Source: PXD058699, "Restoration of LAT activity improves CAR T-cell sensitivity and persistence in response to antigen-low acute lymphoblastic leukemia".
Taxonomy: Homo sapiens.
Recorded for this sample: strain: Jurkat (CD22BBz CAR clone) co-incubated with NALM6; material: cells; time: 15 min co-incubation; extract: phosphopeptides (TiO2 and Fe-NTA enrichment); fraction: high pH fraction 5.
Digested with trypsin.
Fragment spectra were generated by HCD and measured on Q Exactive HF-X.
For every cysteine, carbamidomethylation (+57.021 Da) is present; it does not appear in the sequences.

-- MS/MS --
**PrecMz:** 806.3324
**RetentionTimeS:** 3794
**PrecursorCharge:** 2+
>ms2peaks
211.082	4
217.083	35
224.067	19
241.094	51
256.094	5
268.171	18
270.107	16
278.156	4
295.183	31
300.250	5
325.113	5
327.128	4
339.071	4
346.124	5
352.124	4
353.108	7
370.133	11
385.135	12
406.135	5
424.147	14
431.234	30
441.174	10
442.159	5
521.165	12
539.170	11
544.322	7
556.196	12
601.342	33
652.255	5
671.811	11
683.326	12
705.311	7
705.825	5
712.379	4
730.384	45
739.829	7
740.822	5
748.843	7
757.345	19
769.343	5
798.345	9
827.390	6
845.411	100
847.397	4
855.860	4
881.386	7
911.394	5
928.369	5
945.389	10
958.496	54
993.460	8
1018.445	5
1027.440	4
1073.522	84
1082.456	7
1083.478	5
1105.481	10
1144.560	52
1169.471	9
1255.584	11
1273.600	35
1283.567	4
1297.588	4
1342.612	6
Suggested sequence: NGS[+79.9663]EADIDEGLYSR[+6.0201]
Estimated probability: 99%
Molecular formula: C56[13C]6H97N18O30P
Monoisotopic mass: 1610.6557 Da
Explained intensity: 62%
Bonds covered: 10 of 13
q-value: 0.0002
Protein match: Ubiquitin-like modifier-activating enzyme 1 (UBA1, P22314)
Location: 44-57
Stretches of unproven order: N1-S3, S13-R14
Fragment ions: b3-H3PO4 (241.094), y2 (268.171), b3 (339.071), b4-H3PO4 (370.133), y3 (431.234), b5-H3PO4 (441.174), y4 (544.322), b6-H3PO4 (556.196), y5 (601.342), y12-H3PO4 2+ (671.811), y6-H2O (712.379), y6 (730.384), precursor-H3PO4 2+ (757.345), y7 (845.411), y8 (958.496), y9 (1073.522), y10 (1144.560), y11-H2O (1255.584), y11 (1273.600), y12-H3PO4 (1342.612)